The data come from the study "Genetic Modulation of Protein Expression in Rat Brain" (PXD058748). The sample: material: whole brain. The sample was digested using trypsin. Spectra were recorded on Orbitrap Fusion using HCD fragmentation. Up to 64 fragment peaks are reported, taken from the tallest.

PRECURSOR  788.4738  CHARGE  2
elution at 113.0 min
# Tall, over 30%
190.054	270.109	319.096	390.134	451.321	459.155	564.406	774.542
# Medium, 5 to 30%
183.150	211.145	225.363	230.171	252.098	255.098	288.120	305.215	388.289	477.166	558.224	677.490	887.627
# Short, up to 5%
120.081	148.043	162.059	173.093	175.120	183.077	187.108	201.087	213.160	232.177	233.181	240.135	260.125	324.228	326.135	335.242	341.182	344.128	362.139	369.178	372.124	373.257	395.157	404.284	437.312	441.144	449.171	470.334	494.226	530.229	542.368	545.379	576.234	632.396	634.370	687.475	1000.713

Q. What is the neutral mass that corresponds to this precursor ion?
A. The m/z less the proton mass (1.00728), all multiplied by 2, is 1574.933 Da.

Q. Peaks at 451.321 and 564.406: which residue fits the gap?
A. The observed gap, 113.085, agrees with the residue mass of leucine or isoleucine (L/I), 113.084.

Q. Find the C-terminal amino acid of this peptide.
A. Lysine, i.e. K.

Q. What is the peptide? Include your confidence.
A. [+42.0106]-M[+15.9949]EASVILPILK[+304.2071] - 99%

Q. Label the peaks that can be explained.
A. 451.321 (y1), 564.406 (y2), 677.490 (y3), 774.542 (y4), 887.627 (y5), 1000.713 (y6), 190.054 (b1), 319.096 (b2), 390.134 (b3), 477.166 (b4), 576.234 (b5), 255.098 (b2-CH4SO), 326.135 (b3-CH4SO), 372.124 (b3-H2O), 459.155 (b4-H2O), 558.224 (b5-H2O), 162.059 (a1), 362.139 (a3), 449.171 (a4), 173.093 (int. EA-CO), 183.077 (int. EA-H2O), 183.150 (int. LP-CO), 187.108 (int. SV), 201.087 (int. EA), 211.145 (int. LP), 213.160 (int. VI), 270.109 (int. EAS-H2O), 288.120 (int. EAS), 324.228 (int. ILP), 437.312 (int. ILPI), 305.215 (whole tag)

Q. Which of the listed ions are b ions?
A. b1, b2, b3, b4 and b5.